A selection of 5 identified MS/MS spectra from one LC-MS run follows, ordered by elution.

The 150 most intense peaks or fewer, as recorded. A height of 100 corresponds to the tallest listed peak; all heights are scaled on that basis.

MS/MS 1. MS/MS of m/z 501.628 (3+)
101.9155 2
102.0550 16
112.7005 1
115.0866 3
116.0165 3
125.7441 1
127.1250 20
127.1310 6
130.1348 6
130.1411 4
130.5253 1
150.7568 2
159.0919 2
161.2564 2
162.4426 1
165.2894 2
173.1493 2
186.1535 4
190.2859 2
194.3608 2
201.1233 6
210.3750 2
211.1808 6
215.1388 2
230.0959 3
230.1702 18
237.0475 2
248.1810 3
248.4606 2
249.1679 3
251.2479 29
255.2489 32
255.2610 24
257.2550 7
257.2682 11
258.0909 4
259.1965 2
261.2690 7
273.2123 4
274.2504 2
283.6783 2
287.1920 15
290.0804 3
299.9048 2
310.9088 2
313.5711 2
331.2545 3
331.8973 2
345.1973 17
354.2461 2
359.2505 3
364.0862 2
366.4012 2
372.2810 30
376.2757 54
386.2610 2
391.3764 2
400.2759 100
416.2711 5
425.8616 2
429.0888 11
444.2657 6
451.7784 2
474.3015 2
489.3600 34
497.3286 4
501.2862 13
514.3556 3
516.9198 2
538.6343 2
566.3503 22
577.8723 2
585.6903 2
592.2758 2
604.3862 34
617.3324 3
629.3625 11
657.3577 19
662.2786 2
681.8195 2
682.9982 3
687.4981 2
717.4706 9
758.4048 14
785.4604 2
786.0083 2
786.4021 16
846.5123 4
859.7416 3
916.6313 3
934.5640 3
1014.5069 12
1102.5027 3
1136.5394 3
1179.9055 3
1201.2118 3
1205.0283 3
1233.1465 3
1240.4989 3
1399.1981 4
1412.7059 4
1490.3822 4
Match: [+229.1629]-GLPC[+57.0215]ELDIK[+229.1629] (prob. 99%)
Mods: a TMT 6/10/11-plex tag on the N-terminus, carbamidomethylation on C4 and a TMT 6/10/11-plex tag on K9 | Calculated monoisotopic mass: 1501.8580 Da | Order not shown by the fragments: none
Assignments: 102.0550 (imm E), 127.1250 (reporter), 127.1310 (reporter), 130.1348 (reporter), 130.1411 (reporter), 230.0959 (internal-PC[+57.0215]-CO), 230.1702 (cleaved tag), 258.0909 (internal-PC[+57.0215]), 259.1965 (a1), 287.1920 (b1), 290.0804 (internal-C[+57.0215]E), 359.2505 (y1-NH3), 372.2810 (a2), 376.2757 (y1), 400.2759 (b2), 489.3600 (y2), 497.3286 (b3), 604.3862 (y3), 629.3625 (a4), 657.3577 (b4), 717.4706 (y4), 758.4048 (a5), 786.4021 (b5), 846.5123 (y5), 1014.5069 (b7)

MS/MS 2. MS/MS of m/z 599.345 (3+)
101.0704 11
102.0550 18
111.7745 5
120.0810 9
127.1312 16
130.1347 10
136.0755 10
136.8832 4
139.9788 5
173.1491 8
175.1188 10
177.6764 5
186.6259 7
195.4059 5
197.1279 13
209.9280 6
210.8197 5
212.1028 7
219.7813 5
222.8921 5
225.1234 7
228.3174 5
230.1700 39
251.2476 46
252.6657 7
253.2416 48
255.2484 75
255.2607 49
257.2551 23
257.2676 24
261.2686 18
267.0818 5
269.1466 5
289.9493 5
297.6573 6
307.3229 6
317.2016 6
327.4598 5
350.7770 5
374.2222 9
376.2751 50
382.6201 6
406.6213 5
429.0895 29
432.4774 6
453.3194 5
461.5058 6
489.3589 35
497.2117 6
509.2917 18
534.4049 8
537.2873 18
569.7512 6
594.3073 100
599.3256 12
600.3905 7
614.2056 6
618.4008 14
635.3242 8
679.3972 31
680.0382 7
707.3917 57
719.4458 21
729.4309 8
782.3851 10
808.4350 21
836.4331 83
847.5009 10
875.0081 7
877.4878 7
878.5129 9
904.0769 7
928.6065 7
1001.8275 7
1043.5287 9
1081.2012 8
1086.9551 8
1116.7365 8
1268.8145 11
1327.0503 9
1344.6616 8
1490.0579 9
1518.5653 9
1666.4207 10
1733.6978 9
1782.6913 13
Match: [+229.1629]-SGYGLELQTELK[+229.1629] (prob. 99%)
Mods: a TMT 6/10/11-plex tag on the N-terminus and a TMT 6/10/11-plex tag on K12 | Calculated monoisotopic mass: 1795.0133 Da | Order not shown by the fragments: none
Assignments: 101.0704 (imm Q), 102.0550 (imm E), 127.1312 (reporter), 130.1347 (reporter), 136.0755 (imm Y), 230.1700 (cleaved tag), 317.2016 (b1), 374.2222 (b2), 376.2751 (y1), 489.3589 (y2), 509.2917 (a3), 537.2873 (b3), 594.3073 (b4), 600.3905 (y3-H2O), 618.4008 (y3), 679.3972 (a5), 707.3917 (b5), 719.4458 (y4), 808.4350 (a6), 836.4331 (b6), 847.5009 (y5)

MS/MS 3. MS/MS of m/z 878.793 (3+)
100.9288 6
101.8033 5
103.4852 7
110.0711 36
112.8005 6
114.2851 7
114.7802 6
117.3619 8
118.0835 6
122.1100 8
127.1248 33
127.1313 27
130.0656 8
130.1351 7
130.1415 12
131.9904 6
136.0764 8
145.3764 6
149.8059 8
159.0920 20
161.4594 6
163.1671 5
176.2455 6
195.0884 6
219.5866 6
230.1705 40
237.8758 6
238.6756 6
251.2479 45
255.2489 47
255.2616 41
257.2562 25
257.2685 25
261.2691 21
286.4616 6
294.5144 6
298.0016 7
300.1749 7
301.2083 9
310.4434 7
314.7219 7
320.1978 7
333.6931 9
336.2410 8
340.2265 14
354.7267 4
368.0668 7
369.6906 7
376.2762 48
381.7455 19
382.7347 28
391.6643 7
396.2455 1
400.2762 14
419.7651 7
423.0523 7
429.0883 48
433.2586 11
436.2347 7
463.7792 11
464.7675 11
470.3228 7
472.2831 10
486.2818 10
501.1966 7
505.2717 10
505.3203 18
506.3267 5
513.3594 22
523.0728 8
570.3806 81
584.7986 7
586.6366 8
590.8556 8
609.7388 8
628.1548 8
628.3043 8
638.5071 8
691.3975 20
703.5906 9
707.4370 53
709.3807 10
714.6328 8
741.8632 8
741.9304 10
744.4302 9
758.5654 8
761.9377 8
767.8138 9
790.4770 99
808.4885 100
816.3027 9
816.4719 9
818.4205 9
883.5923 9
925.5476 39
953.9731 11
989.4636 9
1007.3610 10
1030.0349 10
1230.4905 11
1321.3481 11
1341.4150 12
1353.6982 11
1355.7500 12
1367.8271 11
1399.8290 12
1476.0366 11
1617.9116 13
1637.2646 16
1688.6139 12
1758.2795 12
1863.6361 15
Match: [+229.1629]-AVIGHTYMLNQDEELWEK[+229.1629] (prob. 99%)
Mods: a TMT 6/10/11-plex tag on the N-terminus and a TMT 6/10/11-plex tag on K18 | Calculated monoisotopic mass: 2633.3565 Da | Order not shown by the fragments: M8-L15
Assignments: 110.0711 (imm H), 127.1248 (reporter), 127.1313 (reporter), 130.1351 (reporter), 130.1415 (reporter), 136.0764 (imm Y), 159.0920 (imm W), 230.1705 (cleaved tag), 301.2083 (b1), 376.2762 (y1), 400.2762 (b2), 486.2818 (b7^2), 505.3203 (y2), 506.3267 (y2 iso1), 513.3594 (b3), 570.3806 (b4), 691.3975 (y3), 707.4370 (b5), 790.4770 (b6-H2O), 808.4885 (b6)

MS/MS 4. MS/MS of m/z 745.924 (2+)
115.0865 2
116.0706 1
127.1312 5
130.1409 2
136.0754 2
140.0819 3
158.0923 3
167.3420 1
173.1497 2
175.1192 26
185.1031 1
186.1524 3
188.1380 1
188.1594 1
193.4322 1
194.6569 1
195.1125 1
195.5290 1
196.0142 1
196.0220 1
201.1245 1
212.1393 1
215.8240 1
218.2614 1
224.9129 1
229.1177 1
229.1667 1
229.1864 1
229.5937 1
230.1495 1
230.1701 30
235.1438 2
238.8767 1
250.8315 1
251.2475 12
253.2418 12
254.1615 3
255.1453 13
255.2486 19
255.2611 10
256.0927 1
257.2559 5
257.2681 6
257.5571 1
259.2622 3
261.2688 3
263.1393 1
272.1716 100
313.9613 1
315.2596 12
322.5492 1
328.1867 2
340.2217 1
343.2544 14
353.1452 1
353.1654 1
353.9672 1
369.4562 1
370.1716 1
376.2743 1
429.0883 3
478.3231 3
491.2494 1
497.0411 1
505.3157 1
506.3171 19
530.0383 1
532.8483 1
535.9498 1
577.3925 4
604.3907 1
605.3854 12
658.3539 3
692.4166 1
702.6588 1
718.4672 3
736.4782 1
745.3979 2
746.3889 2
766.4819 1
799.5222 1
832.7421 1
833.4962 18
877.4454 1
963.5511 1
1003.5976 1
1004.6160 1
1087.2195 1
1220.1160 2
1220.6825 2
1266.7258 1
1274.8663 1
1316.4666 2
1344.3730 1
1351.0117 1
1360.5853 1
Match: [+229.1629]-IYVIDIGTDPR (prob. 99%)
Mods: a TMT 6/10/11-plex tag on the N-terminus | Calculated monoisotopic mass: 1489.8343 Da | Order not shown by the fragments: I6-G7, T8-D9
Assignments: 127.1312 (reporter), 130.1409 (reporter), 136.0754 (imm Y), 158.0923 (y1-NH3), 175.1192 (y1), 201.1245 (internal-ID-CO), 229.1177 (internal-ID), 230.1701 (cleaved tag), 235.1438 (internal-YV-CO), 254.1615 (y2-H2O), 255.1453 (y2-NH3), 263.1393 (internal-YV), 272.1716 (y2), 315.2596 (a1), 328.1867 (internal-VID), 343.2544 (b1), 370.1716 (y3-NH3), 478.3231 (a2), 491.2494 (internal-YVID), 506.3171 (b2), 577.3925 (a3), 605.3854 (b3), 658.3539 (y6), 718.4672 (b4), 833.4962 (b5), 1003.5976 (b7)

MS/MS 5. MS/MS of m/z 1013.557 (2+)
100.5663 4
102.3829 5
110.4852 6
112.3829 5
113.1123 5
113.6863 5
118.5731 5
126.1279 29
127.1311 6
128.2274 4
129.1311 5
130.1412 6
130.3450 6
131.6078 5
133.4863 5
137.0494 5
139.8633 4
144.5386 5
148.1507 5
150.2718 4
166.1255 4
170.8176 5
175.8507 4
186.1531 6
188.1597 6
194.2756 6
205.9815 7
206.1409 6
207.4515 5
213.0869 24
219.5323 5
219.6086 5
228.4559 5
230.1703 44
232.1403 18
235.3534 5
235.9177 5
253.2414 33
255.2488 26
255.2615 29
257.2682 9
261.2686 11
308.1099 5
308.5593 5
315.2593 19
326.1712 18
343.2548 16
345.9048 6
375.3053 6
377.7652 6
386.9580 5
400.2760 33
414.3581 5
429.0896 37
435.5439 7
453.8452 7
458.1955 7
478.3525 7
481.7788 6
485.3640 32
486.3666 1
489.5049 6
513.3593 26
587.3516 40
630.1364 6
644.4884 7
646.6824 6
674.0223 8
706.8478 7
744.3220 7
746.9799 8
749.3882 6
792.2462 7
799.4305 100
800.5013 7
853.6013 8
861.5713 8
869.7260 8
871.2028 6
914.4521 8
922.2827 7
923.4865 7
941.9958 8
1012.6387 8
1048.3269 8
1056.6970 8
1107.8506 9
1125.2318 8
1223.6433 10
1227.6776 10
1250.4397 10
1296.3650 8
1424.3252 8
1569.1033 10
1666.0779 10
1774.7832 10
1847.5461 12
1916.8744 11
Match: [+229.1629]-IGIIGGSGLDDPDILEGR (prob. 90%)
Mods: a TMT 6/10/11-plex tag on the N-terminus | Calculated monoisotopic mass: 2025.0945 Da | Order not shown by the fragments: I4-D10, P12-D13, I14-E16, G17-R18
Assignments: 126.1279 (reporter), 127.1311 (reporter), 129.1311 (reporter), 130.1412 (reporter), 230.1703 (cleaved tag), 232.1403 (y2), 315.2593 (a1), 326.1712 (internal-PDI), 343.2548 (b1), 400.2760 (b2), 485.3640 (a3), 486.3666 (a3 iso1), 513.3593 (b3), 587.3516 (y5), 799.4305 (y7), 914.4521 (y8), 1227.6776 (b11)

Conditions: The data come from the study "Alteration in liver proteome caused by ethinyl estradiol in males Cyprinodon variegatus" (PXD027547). Biological source: Cyprinodon variegatus. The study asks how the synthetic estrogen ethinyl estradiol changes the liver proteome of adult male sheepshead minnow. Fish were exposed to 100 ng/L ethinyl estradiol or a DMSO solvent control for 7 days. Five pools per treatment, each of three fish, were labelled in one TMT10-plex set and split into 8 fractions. Experimental condition: run type: fraction series; material: liver; sex: male; TMT mix: 5 ethinyl estradiol 100 ng/L pools and 5 solvent control (DMSO) pools; time: 7 days exposure. Protein digestion was performed with trypsin. The mass spectrometer was LTQ Orbitrap Elite.